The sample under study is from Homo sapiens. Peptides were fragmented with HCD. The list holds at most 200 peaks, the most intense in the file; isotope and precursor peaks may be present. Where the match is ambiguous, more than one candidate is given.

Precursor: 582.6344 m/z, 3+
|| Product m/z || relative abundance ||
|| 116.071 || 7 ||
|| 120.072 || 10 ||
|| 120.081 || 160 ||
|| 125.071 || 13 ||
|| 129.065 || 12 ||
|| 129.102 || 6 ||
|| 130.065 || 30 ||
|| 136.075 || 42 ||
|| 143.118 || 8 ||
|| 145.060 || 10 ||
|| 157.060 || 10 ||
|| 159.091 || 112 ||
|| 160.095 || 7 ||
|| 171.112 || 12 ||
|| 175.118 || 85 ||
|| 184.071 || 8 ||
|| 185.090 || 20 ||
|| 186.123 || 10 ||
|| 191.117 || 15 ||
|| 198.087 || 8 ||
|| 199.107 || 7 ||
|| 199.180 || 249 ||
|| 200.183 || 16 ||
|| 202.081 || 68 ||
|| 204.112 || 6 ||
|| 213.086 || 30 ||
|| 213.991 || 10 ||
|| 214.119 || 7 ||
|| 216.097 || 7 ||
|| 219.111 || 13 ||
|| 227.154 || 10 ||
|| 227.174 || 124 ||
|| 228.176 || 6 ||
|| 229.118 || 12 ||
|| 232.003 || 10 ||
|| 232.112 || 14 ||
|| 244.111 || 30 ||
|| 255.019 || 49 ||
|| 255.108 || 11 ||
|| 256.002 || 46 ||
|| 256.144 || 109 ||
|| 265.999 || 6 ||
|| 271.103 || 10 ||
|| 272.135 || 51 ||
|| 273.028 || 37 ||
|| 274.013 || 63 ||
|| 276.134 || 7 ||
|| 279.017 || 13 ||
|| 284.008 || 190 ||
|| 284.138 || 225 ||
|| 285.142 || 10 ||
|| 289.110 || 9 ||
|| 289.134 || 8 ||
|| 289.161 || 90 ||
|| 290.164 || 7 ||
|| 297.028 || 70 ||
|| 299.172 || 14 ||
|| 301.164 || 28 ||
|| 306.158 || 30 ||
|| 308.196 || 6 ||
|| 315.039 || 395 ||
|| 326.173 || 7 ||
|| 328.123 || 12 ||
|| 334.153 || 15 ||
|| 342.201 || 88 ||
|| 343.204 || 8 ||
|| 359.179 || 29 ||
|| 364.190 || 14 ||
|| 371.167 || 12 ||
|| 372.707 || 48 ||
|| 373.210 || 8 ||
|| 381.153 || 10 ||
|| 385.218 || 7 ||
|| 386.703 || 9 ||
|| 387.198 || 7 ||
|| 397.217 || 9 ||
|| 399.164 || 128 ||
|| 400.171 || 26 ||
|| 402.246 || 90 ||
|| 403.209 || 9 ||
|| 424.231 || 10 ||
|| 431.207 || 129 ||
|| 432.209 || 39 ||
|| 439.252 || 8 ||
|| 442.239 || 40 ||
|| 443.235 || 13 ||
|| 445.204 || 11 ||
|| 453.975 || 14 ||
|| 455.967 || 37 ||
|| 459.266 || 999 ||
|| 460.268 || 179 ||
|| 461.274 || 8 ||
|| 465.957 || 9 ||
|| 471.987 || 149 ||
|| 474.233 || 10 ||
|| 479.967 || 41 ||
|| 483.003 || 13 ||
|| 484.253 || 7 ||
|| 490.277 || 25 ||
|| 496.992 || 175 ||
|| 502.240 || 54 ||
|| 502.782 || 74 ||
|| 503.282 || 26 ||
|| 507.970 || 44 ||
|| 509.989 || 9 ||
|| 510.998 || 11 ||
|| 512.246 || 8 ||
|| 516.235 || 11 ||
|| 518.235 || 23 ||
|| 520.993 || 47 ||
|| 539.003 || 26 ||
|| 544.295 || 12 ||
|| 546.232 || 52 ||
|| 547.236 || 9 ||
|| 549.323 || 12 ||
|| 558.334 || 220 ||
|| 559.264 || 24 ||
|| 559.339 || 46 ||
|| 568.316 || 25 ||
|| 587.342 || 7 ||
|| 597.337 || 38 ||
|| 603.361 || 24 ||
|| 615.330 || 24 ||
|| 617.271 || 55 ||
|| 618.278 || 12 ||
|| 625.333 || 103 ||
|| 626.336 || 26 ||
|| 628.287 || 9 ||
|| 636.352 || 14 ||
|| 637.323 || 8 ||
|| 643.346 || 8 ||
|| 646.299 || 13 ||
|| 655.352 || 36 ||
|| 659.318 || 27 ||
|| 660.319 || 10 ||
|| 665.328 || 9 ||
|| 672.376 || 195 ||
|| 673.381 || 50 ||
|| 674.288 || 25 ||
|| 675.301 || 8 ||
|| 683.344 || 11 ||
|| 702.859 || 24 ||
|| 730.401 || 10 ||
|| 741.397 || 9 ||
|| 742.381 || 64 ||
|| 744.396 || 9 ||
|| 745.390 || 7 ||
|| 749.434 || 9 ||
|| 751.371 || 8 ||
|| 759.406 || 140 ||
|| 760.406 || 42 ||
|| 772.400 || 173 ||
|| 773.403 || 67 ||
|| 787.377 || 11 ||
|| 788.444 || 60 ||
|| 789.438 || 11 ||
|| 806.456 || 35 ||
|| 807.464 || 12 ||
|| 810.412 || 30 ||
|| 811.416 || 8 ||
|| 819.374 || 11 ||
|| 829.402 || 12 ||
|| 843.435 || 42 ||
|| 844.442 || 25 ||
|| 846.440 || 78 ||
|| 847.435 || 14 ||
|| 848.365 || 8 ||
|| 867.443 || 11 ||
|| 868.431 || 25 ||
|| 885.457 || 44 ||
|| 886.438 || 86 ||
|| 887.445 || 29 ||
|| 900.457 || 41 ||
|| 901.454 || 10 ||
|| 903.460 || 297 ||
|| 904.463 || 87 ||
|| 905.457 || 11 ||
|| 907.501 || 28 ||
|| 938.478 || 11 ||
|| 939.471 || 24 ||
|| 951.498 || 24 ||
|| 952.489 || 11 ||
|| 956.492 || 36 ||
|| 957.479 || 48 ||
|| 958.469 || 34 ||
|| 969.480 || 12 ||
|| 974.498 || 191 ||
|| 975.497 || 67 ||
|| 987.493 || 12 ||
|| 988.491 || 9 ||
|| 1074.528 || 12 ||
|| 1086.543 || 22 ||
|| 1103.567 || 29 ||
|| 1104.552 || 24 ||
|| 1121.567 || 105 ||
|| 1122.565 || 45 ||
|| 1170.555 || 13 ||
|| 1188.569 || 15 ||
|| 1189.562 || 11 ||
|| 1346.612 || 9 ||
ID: ILDPWFAGSSNVGINR (secure, 99%)
Elemental formula: C79H120N22O23
Monoisotopic mass: 1744.8897 Da
Precursor error: -4.7 ppm
Intensity explained: 67%
Cleavages seen: 14 of 15
Source protein: Cryptochrome-1 (CRY1, Q16526)
Position in protein: 36-51
Protein's organism: Homo sapiens
Observed mass: 1744.881 Da
Order not fixed by the main ion series: none
Annotation:
175.118,y1
289.161,y2
402.246,y3
459.266,y4
558.334,y5
672.376,y6
759.406,y7
846.440,y8
903.460,y9
974.498,y10
1121.567,y11
227.174,b2
342.201,b3
439.252,b4
625.333,b5
772.400,b6
843.435,b7
900.457,b8
987.493,b9
1074.528,b10
1188.569,b11
272.135,y2-17
385.218,y3-17
442.239,y4-17
655.352,y6-17
741.397,y7-18
742.381,y7-17
885.457,y9-18
886.438,y9-17
956.492,y10-18
957.479,y10-17
969.480,b9-18
1170.555,b11-18
199.180,a2
597.337,a5
129.065,internal-AG
143.118,internal-GI-28
145.060,internal-GS
171.112,internal-GI
184.071,internal-SN-18
185.090,internal-DP-28
186.123,internal-NV-28
191.117,internal-FA-28
198.087,internal-AGS-18
202.081,internal-SN
213.086,internal-DP
214.119,internal-NV
216.097,internal-AGS
219.111,internal-FA
229.118,internal-LD
256.144,internal-PW-28
276.134,internal-FAG
284.138,internal-PW
306.158,internal-WF-28
326.173,internal-LDP
334.153,internal-WF
399.164,internal-DPW
431.207,internal-PWF
502.240,internal-PWFA
512.246,internal-LDPW
546.232,internal-DPWF
559.264,internal-PWFAG
646.299,internal-PWFAGS
120.081,imm(F)
159.091,imm(W)
160.095,imm(W)+i
200.183,a2+i
228.176,b2+i
285.142,internal-PW+i
290.164,y2+i
343.204,b3+i
400.171,internal-DPW+i
432.209,internal-PWF+i
460.268,y4+i
461.274,y4+2i
547.236,internal-DPWF+i
559.339,y5+i
626.336,b5+i
673.381,y6+i
760.406,y7+i
773.403,b6+i
844.442,b7+i
887.445,y9-17+i
901.454,b8+i
904.463,y9+i
975.497,y10+i
988.491,b9+i
1122.565,y11+i